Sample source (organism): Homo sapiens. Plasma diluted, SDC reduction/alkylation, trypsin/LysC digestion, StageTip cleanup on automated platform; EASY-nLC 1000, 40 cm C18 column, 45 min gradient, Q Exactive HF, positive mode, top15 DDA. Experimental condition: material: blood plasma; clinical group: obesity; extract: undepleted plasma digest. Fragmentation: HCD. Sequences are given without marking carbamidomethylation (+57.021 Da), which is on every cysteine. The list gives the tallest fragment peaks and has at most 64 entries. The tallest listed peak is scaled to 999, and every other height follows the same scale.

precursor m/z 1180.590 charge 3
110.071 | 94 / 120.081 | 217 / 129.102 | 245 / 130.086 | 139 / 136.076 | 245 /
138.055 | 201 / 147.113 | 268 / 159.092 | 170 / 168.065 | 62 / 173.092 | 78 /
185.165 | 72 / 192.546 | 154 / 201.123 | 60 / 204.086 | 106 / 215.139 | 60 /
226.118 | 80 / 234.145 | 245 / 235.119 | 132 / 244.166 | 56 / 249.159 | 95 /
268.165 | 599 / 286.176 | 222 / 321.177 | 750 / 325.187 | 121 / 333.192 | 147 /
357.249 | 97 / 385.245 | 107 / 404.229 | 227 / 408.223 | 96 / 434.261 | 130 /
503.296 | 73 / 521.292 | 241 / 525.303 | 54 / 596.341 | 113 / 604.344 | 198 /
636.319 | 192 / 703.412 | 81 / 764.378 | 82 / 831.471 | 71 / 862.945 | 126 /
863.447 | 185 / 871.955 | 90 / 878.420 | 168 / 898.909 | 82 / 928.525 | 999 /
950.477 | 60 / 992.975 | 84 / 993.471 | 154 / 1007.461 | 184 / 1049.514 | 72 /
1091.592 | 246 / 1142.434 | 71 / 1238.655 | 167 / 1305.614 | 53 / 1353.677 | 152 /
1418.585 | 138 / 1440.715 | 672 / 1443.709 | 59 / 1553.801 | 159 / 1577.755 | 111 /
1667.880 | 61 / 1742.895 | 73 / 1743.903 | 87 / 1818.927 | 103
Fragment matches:
147.113	y1
333.192	y2
404.229	y3
503.296	y4
604.344	y5
703.412	y6
831.471	y8
928.525	y9
1091.592	y10
1238.655	y11
1353.677	y12
1440.715	y13
1553.801	y14
129.102	y1-H2O
130.086	y1-NH3
226.118	internal PGA
268.165	internal ATL-H2O
286.176	internal ATL
325.187	internal PGAV
385.245	internal ATLV
525.303	internal PGAVTV
120.081	imm F
136.076	imm Y
159.092	imm W
Ranked matches: {"FPPSSEELQAN(+0.98)KATLVCLISDFYPGAVTVAWK": "40%", "FPPSSEELQ(+0.98)ANKATLVCLISDFYPGAVTVAWK": "25%", "FPPSSEELQANKATLVCLISDFYPGAVTVAWK isolated at M+1": "20%"}
Precursor neutral mass: 3538.748 Da